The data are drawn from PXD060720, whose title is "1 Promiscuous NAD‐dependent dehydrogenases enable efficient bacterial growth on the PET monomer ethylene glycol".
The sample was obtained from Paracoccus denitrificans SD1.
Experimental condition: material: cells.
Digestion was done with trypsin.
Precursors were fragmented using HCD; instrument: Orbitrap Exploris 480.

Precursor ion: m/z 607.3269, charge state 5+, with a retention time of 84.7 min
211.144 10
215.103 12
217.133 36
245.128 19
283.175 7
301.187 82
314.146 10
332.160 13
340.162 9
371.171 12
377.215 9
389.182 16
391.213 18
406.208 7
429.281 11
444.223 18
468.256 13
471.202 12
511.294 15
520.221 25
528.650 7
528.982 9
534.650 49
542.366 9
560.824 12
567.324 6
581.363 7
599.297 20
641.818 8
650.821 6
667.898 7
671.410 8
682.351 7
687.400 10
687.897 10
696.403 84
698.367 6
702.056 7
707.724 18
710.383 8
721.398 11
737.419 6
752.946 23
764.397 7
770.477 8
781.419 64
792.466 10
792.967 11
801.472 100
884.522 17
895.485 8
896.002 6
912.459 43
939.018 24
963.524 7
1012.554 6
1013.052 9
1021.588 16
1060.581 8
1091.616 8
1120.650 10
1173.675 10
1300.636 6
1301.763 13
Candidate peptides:
#1 VDVKPGNAMPFSGMPIGTIVHNVELKPGK - 99%
Chemical formula: C136H222N36O38S2 | Precursor error: -0.2 ppm | Explained intensity: 81% | Bond coverage: 19 of 28 | Source protein: Large ribosomal subunit protein uL2 (rplB, A1B030) | Location: 122-150 | Organism: Paracoccus denitrificans | Precursor neutral mass: 3031.598 Da | Residues the ladder does not order: V1-D2, V3-N7, S12-G13, T18-I19, P27-K29
What each peak is: 211.144 [internal-PI], 215.103 [b2], 217.133 [internal-PF-CO], 245.128 [internal-PF], 283.175 [y3-H2O], 301.187 [y3], 332.160 [internal-PFS], 340.162 [internal-PGNA], 389.182 [internal-PFSG], 391.213 [b8(2+)], 429.281 [y4], 471.202 [internal-PGNAM], 511.294 [y9(2+)], 520.221 [internal-PFSGM], 534.650 [y15(3+)], 542.366 [y5], 560.824 [y10(2+)], 581.363 [internal-PIGTIV], 641.818 [b13-H2O(2+)], 650.821 [b13(2+)], 667.898 [y12(2+)], 671.410 [y6], 687.400 [y13-H2O(2+)], 687.897 [y13-NH3(2+)], 696.403 [y13(2+)], 707.724 [y20(3+)], 710.383 [b7], 752.946 [y14(2+)], 764.397 [b8-NH3], 770.477 [y7], 781.419 [b8], 792.466 [y15-H2O(2+)], 792.967 [y15-NH3(2+)], 801.472 [y15(2+)], 884.522 [y8], 912.459 [b9], 939.018 [y18(2+)], 1012.554 [y19(2+)], 1013.052 [y19(2+) isotope], 1021.588 [y9], 1120.650 [y10], 1300.636 [b13]